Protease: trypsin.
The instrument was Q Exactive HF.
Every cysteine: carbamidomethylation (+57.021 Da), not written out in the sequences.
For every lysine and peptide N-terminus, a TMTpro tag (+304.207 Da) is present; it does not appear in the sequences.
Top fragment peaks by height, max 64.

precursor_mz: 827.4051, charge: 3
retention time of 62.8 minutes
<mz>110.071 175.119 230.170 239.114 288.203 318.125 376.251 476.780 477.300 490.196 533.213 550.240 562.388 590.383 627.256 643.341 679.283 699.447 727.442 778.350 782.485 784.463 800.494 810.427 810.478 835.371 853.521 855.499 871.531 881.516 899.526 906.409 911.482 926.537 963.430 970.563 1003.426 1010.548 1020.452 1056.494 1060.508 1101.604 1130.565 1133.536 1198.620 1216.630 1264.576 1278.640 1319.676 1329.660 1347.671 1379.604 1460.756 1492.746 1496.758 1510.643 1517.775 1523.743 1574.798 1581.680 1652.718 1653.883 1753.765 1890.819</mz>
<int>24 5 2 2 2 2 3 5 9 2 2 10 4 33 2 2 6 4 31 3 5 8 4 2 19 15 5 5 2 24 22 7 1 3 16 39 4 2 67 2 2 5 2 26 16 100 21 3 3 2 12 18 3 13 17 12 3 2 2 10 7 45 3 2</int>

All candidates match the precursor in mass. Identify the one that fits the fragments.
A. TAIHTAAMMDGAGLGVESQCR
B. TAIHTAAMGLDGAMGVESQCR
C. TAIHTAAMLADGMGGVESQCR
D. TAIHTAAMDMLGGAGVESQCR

TAIHTAAMDMLGGAGVESQCR, candidate D.

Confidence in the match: confident
Matched peaks:
  110.071 imm(H)
  175.119 y1
  239.114 HT internal
  318.125 y2-NH3
  476.780 b7-H2O^2
  477.300 b2
  533.213 y4-NH3
  550.240 y4
  562.388 a3
  590.383 b3
  679.283 y5
  699.447 a4
  727.442 b4
  778.350 y6
  810.478 b5-H2O
  835.371 y7
  871.531 a6
  881.516 b6-H2O
  899.526 b6
  906.409 y8
  963.430 y9
  970.563 b7
  1003.426 y10-NH3
  1020.452 y10
  1101.604 b8
  1133.536 y11
  1198.620 b9-H2O
  1216.630 b9
  1264.576 y12
  1319.676 a10
  1329.660 b10-H2O
  1347.671 b10
  1379.604 y13
  1460.756 b11
  1510.643 y14
  1517.775 b12
  1574.798 b13
  1581.680 y15
  1652.718 y16
  1753.765 y17
  1890.819 y18